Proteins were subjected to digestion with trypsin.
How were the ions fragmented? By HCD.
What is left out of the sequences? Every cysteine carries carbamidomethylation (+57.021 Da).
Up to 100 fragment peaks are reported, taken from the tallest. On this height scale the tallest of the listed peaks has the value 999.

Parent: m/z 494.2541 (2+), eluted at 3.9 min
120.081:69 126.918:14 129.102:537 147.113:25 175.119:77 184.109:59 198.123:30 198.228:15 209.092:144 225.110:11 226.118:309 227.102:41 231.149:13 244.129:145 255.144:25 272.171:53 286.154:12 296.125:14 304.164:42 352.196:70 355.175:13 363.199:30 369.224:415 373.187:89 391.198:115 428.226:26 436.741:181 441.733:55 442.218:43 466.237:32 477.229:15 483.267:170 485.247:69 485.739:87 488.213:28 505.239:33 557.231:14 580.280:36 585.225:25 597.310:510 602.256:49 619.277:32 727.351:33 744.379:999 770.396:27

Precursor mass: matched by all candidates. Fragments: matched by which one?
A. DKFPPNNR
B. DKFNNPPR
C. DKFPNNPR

Answer: B
In terms of matched b and y ions, the counts are 6 for A, 11 for B and 7 for C.

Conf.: near certain
Fragment matches: 120.081 is imm F, 175.119 is y1, 226.118 is b2-H2O, 227.102 is b2-NH3, 244.129 is b2, 255.144 is y2-NH3, 272.171 is y2, 352.196 is y3-NH3, 363.199 is a3, 369.224 is y3, 373.187 is b3-H2O, 391.198 is b3, 428.226 is y7-NH3²⁺, 436.741 is y7²⁺, 466.237 is y4-NH3, 483.267 is y4, 485.247 is parent-H2O²⁺, 485.739 is parent-NH3²⁺, 488.213 is b4-NH3, 505.239 is b4, 580.280 is y5-NH3, 597.310 is y5, 602.256 is b5-NH3, 619.277 is b5, 727.351 is y6-NH3, 744.379 is y6